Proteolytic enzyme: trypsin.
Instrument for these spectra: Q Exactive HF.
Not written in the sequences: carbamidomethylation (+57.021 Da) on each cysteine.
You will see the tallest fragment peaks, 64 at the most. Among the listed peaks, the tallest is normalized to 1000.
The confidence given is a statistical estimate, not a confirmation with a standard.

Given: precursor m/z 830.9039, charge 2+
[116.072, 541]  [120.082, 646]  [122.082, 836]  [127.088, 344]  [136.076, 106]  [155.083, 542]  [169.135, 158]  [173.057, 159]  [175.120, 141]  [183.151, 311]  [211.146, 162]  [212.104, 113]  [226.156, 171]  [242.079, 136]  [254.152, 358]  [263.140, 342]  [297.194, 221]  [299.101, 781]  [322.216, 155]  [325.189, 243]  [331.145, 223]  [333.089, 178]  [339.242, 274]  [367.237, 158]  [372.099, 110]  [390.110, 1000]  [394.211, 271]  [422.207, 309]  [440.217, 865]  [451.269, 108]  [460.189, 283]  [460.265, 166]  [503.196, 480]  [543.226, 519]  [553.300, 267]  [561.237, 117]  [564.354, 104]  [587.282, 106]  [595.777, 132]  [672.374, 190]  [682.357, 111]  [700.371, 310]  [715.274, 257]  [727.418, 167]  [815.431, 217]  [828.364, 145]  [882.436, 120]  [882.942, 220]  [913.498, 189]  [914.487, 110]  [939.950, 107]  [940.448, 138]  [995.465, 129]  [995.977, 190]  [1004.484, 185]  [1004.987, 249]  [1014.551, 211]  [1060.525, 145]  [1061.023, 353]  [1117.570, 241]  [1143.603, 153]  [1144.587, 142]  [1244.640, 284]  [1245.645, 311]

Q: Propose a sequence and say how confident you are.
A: [+43.0058]-ECGLETLPGGIDLFP
Chance of being right: 0.90
Alternatives: none found

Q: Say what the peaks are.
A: b(3) at 390.110; int. PGGID at 440.217; imm F at 120.082; y(1) at 116.072; b(4) at 503.196; y(2) at 263.140; y(7)-H2O at 700.371; int. CGLE at 460.189; int. PGGIDL at 553.300; b(6)-H2O at 715.274; int. LPGG at 325.189; int. CGL at 331.145; y(8) at 815.431; b(2) at 333.089; b(1) at 173.057; b(7)-H2O at 828.364; int. PGG at 212.104; b(3)-H2O at 372.099

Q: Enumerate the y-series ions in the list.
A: y1, y2 and y8.

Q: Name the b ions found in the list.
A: b1, b2, b3 and b4.

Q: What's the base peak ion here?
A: The signal at m/z 390.110 corresponds to b(3), namely the first 3 residues (ECG), charge 1+.

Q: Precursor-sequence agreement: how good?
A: Compared with the calculated m/z (830.8980), the error amounts to +7.1 ppm.